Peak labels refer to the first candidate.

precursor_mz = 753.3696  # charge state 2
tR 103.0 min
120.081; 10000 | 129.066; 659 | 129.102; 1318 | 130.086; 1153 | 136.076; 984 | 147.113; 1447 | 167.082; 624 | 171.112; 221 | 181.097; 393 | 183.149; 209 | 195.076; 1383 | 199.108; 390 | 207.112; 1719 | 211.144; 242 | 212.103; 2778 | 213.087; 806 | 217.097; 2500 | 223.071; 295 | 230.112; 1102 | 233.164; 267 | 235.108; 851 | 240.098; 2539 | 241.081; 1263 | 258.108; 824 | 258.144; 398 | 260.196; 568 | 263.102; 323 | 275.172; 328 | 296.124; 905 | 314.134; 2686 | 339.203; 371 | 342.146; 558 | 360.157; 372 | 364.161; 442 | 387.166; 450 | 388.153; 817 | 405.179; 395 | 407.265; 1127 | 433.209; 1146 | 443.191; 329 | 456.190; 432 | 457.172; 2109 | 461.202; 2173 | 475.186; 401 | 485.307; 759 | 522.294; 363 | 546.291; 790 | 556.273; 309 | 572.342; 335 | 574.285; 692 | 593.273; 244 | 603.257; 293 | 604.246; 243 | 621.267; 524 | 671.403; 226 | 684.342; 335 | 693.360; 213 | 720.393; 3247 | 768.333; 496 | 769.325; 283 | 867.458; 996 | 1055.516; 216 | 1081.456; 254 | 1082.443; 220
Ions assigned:
120.081,imm F
129.102,y1-H2O
130.086,y1-NH3
147.113,y1
171.112,int PT-CO
181.097,int PT-H2O
199.108,int PT
207.112,int FS-CO
217.097,int FS-H2O
230.112,a2
235.108,int FS
240.098,b2-H2O
241.081,b2-NH3
258.108,b2
260.196,y2
263.102,int DF
296.124,int PTD-H2O
314.134,int PTD
387.166,b3-H2O
388.153,b3-NH3
405.179,b3
407.265,y3
461.202,int FPTD
475.186,b4-NH3
522.294,y4
574.285,int PTDFL
621.267,b5-H2O
720.393,y6
768.333,b6-H2O
769.325,b6-NH3
867.458,y7
1081.456,b9-H2O
1082.443,b9-NH3
Interpretation: QEFSFFPTDFLK - 0.99
Mods: none
Chemical formula: C74H100N14O20
Intensity explained: 70%
Taxon: Priestia megaterium
Likely co-fragmented peptide: RDGLNQIEEYVASIVSPIQK (3+), giving y2 275.172, y4 485.307, y5 572.342, y6 671.403, b6 684.342, b9 1055.516

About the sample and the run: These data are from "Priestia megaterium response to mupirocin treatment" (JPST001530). The material is from Priestia megaterium NBRC 15308 = ATCC 14581. Sample conditions: strain: NBRC 15308 (ATCC 14581). Enzyme: trypsin. The peptides were measured on Q Exactive.